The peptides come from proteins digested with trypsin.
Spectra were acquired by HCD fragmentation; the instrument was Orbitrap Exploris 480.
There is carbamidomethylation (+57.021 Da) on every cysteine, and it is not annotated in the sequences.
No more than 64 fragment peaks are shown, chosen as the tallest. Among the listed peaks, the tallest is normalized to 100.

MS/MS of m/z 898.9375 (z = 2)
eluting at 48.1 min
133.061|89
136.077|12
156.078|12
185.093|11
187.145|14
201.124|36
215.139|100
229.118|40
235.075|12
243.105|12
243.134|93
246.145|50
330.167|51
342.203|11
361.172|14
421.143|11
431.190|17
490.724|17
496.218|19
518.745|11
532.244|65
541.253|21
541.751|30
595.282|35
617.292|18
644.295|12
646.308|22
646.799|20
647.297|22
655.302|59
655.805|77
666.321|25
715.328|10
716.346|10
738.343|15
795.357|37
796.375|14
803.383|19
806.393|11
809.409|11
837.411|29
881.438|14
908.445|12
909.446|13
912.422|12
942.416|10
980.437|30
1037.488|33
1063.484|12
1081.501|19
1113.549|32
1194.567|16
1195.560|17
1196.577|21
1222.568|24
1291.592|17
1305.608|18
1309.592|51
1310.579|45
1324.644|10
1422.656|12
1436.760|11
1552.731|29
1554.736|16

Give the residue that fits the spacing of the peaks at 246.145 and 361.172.
Spacing 115.027 -> aspartate (D), residue mass 115.027.

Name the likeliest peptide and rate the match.
IEPSSSHVAEGQTLDLN
Match probability: 99%
Not ruled out: -

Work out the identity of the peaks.
y1 133.061
a2 215.139
y2-NH3 229.118
b2 243.134
y2 246.145
internal TLD 330.167
internal LDL 342.203
y3 361.172
internal PSSSH 496.218
internal PSSSHV 595.282
b7 738.343
b8 837.411
b9 908.445
b9 iso1 909.446
b10 1037.488
b12 1222.568
b13-H2O 1305.608
y15 1554.736

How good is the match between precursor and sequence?
We calculate m/z 898.9367, so the error is +0.9 ppm.

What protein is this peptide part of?
Basement membrane-specific heparan sulfate proteoglycan core protein (HSPG2, P98160), residues 2156 to 2172.